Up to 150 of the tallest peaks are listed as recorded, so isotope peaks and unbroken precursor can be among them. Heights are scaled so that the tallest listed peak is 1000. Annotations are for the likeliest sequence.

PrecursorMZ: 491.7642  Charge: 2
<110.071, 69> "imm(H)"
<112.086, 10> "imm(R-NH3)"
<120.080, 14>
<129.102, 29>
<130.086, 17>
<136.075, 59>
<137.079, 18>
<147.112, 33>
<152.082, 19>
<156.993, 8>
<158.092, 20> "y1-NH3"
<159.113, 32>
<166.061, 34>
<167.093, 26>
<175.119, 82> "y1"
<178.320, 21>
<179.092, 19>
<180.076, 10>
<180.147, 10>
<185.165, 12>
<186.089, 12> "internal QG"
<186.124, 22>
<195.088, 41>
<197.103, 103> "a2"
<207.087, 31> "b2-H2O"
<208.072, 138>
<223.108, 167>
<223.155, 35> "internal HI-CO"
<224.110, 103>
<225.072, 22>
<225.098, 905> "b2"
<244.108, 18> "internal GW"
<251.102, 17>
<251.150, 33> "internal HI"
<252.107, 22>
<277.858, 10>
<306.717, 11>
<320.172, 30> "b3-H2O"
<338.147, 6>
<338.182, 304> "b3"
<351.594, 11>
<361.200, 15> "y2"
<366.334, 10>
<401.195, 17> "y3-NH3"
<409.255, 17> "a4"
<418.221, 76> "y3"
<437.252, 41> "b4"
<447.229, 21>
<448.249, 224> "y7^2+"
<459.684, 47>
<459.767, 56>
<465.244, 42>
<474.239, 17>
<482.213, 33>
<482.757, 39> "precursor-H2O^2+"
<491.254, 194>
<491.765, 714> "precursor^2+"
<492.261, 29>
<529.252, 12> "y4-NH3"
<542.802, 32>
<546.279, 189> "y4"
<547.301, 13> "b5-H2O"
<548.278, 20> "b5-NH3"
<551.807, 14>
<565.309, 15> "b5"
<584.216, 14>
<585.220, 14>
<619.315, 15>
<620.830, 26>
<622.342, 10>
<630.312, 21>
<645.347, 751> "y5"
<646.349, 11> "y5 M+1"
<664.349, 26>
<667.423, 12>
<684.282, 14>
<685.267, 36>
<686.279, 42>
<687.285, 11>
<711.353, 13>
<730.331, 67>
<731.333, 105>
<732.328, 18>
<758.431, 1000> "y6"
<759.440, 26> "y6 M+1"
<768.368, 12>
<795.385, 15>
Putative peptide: SHIVQGWR, 0.99
Mods: none | Chemical formula: C44H67N15O11 | Calculated monoisotopic mass: 981.5144 Da | Error: -0.6 ppm | Bonds covered: 7 of 7 | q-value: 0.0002 | Species: Rhodotorula toruloides

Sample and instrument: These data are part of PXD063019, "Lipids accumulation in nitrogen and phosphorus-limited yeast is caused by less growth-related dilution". Organisms in this study: Yarrowia lipolytica and Rhodotorula toruloides. Sample details: strain: IFO0880; material: cells; method: label-free data-dependent acquisition, Orbitrap Fusion Lumos. Proteins were proteolysed with trypsin. Fragmentation | HCD.